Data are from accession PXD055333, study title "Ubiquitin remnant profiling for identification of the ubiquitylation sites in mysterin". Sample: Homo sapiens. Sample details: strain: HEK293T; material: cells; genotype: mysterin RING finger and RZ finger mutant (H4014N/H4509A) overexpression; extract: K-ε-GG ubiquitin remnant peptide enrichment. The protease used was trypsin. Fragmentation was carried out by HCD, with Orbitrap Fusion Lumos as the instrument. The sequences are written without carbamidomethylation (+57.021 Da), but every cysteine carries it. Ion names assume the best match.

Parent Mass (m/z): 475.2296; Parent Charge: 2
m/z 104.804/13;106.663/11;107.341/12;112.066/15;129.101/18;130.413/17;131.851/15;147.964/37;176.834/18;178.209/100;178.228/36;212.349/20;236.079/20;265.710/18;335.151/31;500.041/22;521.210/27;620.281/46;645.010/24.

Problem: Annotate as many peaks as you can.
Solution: 335.151 [y2], 521.210 [y4], 620.281 [y5]

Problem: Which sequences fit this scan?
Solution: SK(+114.04)VADCR [99%]